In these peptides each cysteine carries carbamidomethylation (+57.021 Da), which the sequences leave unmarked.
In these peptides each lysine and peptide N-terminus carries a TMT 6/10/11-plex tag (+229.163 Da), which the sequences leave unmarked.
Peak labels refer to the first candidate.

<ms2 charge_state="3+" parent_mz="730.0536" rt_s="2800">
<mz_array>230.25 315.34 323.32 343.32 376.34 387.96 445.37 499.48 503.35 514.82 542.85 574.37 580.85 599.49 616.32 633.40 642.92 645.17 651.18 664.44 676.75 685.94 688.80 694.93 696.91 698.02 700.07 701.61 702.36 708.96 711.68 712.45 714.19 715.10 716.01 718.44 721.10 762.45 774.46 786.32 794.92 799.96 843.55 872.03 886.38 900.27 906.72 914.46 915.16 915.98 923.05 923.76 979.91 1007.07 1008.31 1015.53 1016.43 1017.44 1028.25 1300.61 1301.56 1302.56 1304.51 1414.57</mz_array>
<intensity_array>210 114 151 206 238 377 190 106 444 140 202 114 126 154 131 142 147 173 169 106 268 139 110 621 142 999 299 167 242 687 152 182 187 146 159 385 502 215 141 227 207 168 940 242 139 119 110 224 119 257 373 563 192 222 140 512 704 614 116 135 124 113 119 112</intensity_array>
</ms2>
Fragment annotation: {"843.55": "y(13)++", "923.76": "y(14)++", "503.35": "b(2)+", "387.96": "y(8)+++ or y(4)++", "702.36": "y(10)++", "376.34": "y(1)+", "794.92": "y(12)++", "343.32": "b(1)+", "445.37": "y(5)++", "645.17": "y(9)++", "323.32": "y(3)++", "774.46": "y(4)+", "514.82": "b(7)++", "616.32": "y(14)+++", "580.85": "y(8)++", "315.34": "a(1)+", "1414.57": "b(11)+"}
Proposed peptide: ICPGENQAAEDELRK [99%]
Mods: only the fixed ones; Formula: C86[13C]8H156N24[15N]2O31S; Error: +1.4 ppm; Bond coverage: 10 of 14; Protein's organism: Homo sapiens; Precursor neutral mass: 2187.139 Da

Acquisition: The biological material was derived from Homo sapiens. Sample conditions: run type: fraction series; material: hiPSC-derived pancreatic endocrine cells and adult pancreatic islets (mixed in TMT pool); extract: basic pH reversed-phase peptide fraction. Protein digestion was performed with trypsin. Fragmentation was carried out by CID, with Orbitrap Fusion as the instrument. Fragment tolerance: 0.5 m/z.